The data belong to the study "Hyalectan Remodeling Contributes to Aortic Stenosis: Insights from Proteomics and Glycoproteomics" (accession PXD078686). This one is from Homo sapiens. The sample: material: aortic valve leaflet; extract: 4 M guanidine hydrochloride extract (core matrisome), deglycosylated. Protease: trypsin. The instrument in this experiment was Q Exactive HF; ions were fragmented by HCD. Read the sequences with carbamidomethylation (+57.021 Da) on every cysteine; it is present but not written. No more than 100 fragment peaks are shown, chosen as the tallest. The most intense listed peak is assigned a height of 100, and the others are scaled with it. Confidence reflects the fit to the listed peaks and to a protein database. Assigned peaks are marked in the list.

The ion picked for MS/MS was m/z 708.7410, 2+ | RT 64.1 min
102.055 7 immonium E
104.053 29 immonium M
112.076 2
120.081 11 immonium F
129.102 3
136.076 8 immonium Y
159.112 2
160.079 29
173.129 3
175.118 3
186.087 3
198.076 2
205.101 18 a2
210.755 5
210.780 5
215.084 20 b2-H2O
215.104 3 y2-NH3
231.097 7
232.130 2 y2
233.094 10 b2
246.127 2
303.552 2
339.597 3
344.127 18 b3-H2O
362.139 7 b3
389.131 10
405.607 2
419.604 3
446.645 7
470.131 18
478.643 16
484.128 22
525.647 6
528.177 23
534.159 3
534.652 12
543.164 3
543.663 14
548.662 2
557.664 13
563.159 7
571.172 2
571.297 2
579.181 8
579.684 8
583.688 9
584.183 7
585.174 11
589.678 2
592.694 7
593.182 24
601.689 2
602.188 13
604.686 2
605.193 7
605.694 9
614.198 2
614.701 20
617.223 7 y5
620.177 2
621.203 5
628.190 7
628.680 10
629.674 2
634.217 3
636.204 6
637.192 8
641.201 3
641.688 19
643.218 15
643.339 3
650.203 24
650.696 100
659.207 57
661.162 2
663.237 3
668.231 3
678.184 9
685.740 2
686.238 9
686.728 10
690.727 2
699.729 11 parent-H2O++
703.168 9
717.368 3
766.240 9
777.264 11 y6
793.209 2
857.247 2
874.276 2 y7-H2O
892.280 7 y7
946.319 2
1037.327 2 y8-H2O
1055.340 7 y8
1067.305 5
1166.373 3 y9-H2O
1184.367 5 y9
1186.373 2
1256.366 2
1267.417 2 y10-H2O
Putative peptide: MTEYDCEFANV plus a calcium ion in place of two protons (+37.947 Da), site not determined [75%]